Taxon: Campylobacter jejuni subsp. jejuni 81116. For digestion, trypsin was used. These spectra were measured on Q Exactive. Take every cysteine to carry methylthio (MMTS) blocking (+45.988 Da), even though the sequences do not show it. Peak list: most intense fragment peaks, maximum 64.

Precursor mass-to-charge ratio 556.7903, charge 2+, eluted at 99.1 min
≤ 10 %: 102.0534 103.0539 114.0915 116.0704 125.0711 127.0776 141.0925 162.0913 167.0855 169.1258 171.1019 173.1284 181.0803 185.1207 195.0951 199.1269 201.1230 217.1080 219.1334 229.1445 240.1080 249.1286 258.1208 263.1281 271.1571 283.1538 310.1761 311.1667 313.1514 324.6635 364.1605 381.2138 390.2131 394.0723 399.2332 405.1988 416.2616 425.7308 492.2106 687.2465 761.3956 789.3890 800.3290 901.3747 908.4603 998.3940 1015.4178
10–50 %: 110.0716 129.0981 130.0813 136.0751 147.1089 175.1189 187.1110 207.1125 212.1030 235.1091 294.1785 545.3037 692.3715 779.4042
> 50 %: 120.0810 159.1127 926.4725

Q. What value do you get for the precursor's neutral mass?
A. It comes to 1111.566 Da, via (m/z − 1.00728) × 2.

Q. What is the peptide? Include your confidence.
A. SVFSFEQIR
Conf.: 99%
Close rivals: none close

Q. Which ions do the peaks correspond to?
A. imm(E) at 102.0534 | imm(F) at 120.0810 | a2 at 159.1127 | y1 at 175.1189 | internal FS-CO at 207.1125 | internal FS at 235.1091 | y3-NH3 at 399.2332 | y3 at 416.2616 | internal SFEQ at 492.2106 | y4 at 545.3037 | y5 at 692.3715 | y6-H2O at 761.3956 | y6 at 779.4042 | y7-H2O at 908.4603 | y7 at 926.4725